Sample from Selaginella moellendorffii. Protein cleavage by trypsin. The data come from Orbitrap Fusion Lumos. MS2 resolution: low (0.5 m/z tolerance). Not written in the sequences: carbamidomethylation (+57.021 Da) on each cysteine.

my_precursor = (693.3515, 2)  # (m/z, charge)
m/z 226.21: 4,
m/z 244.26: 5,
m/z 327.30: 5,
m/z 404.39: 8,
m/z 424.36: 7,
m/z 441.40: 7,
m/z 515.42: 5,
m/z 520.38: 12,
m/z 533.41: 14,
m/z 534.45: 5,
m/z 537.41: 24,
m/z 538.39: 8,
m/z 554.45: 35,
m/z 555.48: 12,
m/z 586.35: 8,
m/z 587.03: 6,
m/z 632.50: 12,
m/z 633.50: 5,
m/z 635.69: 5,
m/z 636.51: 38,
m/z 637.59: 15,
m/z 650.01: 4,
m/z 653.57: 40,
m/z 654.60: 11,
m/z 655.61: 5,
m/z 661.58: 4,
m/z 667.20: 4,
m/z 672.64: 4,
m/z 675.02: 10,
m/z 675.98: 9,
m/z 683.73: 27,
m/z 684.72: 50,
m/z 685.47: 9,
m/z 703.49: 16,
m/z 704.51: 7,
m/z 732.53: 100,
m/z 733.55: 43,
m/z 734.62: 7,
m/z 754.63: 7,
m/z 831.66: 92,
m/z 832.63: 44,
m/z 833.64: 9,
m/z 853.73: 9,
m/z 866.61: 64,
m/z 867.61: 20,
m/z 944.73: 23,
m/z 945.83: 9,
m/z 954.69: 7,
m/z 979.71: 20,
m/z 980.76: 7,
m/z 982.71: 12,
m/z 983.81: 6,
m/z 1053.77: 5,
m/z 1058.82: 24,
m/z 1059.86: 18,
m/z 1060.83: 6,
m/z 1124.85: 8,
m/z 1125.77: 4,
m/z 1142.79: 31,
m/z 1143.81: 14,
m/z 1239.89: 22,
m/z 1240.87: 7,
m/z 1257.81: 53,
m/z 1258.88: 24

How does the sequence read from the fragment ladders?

The precursor's neutral mass is 1384.688 Da, given m/z 693.3515 and charge 2+.

The y ladder begins at 19.018 (water plus a proton) and is read from the C-terminus:
y(n) 404.39: +385.37 = an unread stretch
y(n) 533.41: +129.02 = E
y(n) 632.50: +99.09 = V
y(n) 703.49: +70.99 = A
y(n) 866.61: +163.12 = Y
y(n) 979.71: +113.10 = L/I
y(n) 1142.79: +163.08 = Y
y(n) 1257.81: +115.02 = D
What remains between the final y ion and the whole peptide (MH+)? 127.89 = K/Q

b series, N-terminal residue first, counted from a proton (1.007):
b(n) 520.38: +519.37 = an unread stretch
b(n) 754.63: +234.25 = a gap that fits A + Y, or F + S, or H + P, or M(+15.99) + S (order open)
b(n) 853.73: +99.10 = V
b(n) 982.71: +128.98 = E
b(n) 1053.77: +71.06 = A
b(n) 1124.85: +71.08 = A
b(n) 1239.89: +115.04 = D
Subtracting water and the last b ion from MH+: 127.80 = K/Q

The match is KDYLYAVEAADK (calculated mass 1384.687 Da). The masses do not tell L from I or K from Q, so that choice is not read from the ladders.

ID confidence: almost certain, 99%
What each peak is: y4 404.39, y5 533.41, y6 632.50, y7 703.49, y8 866.61, y9 979.71, y10 1142.79, y11 1257.81, b4 520.38, b6 754.63, b7 853.73, b8 982.71, b9 1053.77, b10 1124.85, b11 1239.89, y5-H2O 515.42, b2-H2O 226.21, a8 954.69, p-H2O++ 684.72, y5 13C 534.45, y6 13C 633.50, y7 13C 704.51, y8 13C 867.61, y9 13C 980.76, b8 13C 983.81, y10 13C 1143.81, b11 13C 1240.87, y11 13C 1258.88